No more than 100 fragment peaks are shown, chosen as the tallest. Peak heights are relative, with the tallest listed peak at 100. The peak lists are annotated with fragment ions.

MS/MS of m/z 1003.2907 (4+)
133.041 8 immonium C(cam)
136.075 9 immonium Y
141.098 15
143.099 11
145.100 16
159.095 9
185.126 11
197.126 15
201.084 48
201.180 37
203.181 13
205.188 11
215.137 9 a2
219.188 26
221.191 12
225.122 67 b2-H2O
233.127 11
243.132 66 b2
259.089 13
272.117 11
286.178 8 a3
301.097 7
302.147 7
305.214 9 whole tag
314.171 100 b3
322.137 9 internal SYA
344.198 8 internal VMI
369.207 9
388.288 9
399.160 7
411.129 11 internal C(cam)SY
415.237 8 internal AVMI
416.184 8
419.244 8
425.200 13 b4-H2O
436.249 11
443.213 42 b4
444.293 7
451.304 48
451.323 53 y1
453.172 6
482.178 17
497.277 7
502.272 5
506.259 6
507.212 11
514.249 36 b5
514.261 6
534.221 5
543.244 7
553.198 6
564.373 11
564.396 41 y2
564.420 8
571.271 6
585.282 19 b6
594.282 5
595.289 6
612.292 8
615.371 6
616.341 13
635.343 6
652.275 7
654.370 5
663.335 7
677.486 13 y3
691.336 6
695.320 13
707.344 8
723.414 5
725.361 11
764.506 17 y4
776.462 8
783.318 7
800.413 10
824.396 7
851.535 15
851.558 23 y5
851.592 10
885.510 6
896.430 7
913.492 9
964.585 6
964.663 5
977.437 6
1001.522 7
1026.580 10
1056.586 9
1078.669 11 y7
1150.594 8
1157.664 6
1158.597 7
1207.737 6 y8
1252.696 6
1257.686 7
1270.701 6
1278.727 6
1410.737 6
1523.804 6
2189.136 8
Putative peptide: (ac)-SIAEAAC(cam)SYAVMILHDDK(itraq8)LPVTAENISSLLK(itraq8)
Match confidence: 0.90
Next best: n/a
Mods: acetylation on the N-terminus, carbamidomethylation on C7, an iTRAQ 8-plex tag on K18 and an iTRAQ 8-plex tag on K31
Molecular formula: C163[13C]14H293N43[15N]2O55S2
Mass error: -0.7 ppm
Intensity explained: 43%
Backbone bonds with an ion: 12 of 30
Protein match: 60S acidic ribosomal protein (Ahy_A06g027731, A0A445CPM4)
Location: 2-32
Organism: Arachis hypogaea
Precursor neutral mass: 4009.134 Da
Residues the ladder does not order: S1-I2, C7-A23, N25-I26

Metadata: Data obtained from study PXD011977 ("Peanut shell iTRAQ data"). The sample was prepared from Arachis hypogaea. Sample conditions: run type: fraction series; material: shell; extract: high-pH reversed-phase peptide fraction; itraq channels: mixed treatment conditions. Proteins were proteolysed with trypsin. The experiment used TripleTOF 5600 as its mass spectrometer.